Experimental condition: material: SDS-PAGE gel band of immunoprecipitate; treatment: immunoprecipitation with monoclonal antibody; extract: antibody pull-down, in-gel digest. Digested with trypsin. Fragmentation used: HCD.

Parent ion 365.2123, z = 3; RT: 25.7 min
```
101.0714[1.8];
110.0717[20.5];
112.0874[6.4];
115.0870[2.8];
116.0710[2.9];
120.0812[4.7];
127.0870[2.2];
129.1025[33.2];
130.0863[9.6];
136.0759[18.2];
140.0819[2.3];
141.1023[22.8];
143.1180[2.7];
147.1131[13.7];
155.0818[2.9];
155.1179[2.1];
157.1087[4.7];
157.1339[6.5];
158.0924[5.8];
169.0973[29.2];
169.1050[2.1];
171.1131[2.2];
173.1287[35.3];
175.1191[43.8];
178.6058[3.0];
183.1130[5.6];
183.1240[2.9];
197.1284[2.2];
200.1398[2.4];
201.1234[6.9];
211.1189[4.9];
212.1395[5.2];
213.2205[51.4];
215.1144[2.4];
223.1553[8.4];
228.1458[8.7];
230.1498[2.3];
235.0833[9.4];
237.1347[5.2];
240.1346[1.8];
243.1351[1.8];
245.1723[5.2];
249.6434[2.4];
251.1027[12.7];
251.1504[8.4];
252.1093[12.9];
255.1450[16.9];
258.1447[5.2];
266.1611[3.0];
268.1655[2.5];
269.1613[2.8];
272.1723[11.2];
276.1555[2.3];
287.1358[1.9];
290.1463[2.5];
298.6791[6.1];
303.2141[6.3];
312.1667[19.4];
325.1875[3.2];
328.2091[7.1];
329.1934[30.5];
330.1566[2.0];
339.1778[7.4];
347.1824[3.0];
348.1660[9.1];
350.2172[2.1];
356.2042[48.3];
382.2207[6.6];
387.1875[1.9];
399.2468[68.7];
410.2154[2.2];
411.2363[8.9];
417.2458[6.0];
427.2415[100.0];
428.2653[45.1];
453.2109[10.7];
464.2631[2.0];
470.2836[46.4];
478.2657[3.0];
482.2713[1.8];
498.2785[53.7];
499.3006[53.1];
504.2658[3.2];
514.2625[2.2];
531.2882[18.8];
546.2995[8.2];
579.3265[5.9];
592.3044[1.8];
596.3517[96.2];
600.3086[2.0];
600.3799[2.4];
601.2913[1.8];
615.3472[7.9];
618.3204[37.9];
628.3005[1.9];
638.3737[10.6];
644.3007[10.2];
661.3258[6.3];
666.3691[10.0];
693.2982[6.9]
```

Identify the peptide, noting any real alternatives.
RAQAAPAVGPR
Chance of being right: 99%

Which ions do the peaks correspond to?
b4 427.2415 | y6 596.3517 | a4 399.2468 | b5 498.2785 | y5 499.3006 | b3 356.2042 | a5 470.2836 | y4 428.2653 | y1 175.1191 | y3 329.1934 | int(AP) 169.0973 | int(AP-28) 141.1023 | y3-17 312.1667 | y2-17 255.1450 | y2 272.1723 | a7 638.3737 | b7 666.3691 | y4-17 411.2363 | b2 228.1458 | b3-17 339.1778 | a3 328.2091 | imm. R-17 112.0874 | y6(2+) 298.6791 | y6-17 579.3265 | y1-17 158.0924 | b2-17 211.1189 | y1-18 157.1087 | int(PAVG) 325.1875 | b3(2+) 178.6058 | int(GP) 155.0818 | int(AV-28) 143.1180 | int(PAV) 268.1655 | b5(2+) 249.6434 | int(AV) 171.1131 | b4-17 410.2154 | int(GP-28) 127.0870 | imm. Q 101.0714 | int(AAP) 240.1346 | y5-17 482.2713

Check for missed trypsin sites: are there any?
Missed cleavage count: 1; located after R1.

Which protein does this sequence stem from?
Non-structural maintenance of chromosomes element 3 homolog (NSMCE3, Q96MG7, Homo sapiens), residues 70 to 80.